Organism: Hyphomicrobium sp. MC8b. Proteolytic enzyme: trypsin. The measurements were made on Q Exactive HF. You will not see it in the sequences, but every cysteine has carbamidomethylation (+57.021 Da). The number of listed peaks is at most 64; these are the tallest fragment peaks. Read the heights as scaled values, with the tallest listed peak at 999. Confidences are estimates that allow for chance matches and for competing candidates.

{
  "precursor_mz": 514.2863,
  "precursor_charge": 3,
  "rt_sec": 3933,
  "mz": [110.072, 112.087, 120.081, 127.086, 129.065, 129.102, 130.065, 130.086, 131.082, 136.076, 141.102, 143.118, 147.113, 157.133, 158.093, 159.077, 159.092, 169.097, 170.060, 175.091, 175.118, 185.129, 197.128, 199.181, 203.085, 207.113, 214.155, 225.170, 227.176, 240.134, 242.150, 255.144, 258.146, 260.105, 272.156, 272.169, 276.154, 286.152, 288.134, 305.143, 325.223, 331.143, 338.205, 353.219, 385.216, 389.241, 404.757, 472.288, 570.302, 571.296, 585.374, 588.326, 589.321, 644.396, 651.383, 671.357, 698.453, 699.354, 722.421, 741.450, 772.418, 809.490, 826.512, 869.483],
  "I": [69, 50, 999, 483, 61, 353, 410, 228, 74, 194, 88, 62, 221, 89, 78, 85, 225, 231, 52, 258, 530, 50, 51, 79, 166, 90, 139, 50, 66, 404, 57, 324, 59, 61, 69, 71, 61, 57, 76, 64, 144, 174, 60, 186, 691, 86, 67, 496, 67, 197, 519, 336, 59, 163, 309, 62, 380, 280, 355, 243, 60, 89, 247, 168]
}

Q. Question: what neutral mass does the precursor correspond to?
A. Applying (m/z − 1.00728) × 3 yields 1539.837 Da.

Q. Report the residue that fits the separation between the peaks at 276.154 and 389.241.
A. That is a gap of 113.087, so it matches leucine or isoleucine (L/I) (residue mass 113.084).

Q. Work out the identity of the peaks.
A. y1 = 147.113, y2 = 276.154, y3 = 389.241, y6 = 644.396, y7 = 741.450, b3 = 385.216, b4 = 571.296, b4²⁺ = 286.152, b5 = 699.354, y1-H2O = 129.102, y1-NH3 = 130.086, y2-H2O = 258.146, y10-NH3²⁺ = 570.302, b2-NH3²⁺ = 127.086, a5 = 671.357, internal PAA = 240.134, internal PAAI = 353.219, Imm-R-NH3 = 112.087, Imm-W = 159.092

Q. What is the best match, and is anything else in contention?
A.
#1 RIDWQTPAAILEK - 99%
Probable co-eluting peptide: AMQLLSLPR, charge 2, m/z 514.80; its peaks: y1 = 175.118, b2 = 203.085, y2 = 272.169, b3 = 331.143, y4 = 472.288, y6 = 698.453, y7 = 826.512